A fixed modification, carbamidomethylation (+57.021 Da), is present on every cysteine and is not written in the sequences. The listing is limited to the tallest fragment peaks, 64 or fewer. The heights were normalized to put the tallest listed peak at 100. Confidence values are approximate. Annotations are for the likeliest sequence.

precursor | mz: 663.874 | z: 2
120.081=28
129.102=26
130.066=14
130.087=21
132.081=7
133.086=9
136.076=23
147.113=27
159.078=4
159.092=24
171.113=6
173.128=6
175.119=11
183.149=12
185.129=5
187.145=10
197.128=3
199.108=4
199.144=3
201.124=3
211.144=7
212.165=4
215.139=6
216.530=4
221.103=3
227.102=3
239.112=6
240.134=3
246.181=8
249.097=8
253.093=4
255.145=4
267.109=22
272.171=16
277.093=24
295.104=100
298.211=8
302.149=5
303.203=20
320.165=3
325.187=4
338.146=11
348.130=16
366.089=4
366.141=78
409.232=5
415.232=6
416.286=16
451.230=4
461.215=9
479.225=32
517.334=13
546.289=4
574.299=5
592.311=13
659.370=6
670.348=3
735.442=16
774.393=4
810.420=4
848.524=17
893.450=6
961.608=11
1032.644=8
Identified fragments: 120.081 immonium F; 129.102 y1-H2O; 130.087 y1-NH3; 147.113 y1; 171.113 LG internal; 185.129 AL internal; 187.145 TL-CO internal; 197.128 TL-H2O internal; 215.139 TL internal; 246.181 y2; 267.109 a2; 277.093 b2-H2O; 295.104 b2; 298.211 ALL internal; 303.203 y3; 338.146 a3; 348.130 b3-H2O; 366.141 b3; 416.286 y4; 451.230 a4; 461.215 b4-H2O; 479.225 b4; 517.334 y5; 574.299 b5-H2O; 592.311 b5; 735.442 y7; 810.420 b7; 848.524 y8; 893.450 b8-H2O; 961.608 y9; 1032.644 y10
Rank 1: [+27.9949]-EHALLAFTLGVK - 0.85 / something else - 0.15
PTMs: formylation on the N-terminus
Chemical formula: C62H99N15O17
Backbone bonds with an ion: 9 of 11
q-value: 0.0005
Precursor neutral mass: 1325.733 Da

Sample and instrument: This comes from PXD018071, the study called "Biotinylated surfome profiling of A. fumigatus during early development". Species sampled: Aspergillus fumigatus CEA10. Sample details: strain: CEA10; extract: SDS buffer extract. The digesting enzyme was trypsin. Instrument = Q Exactive HF.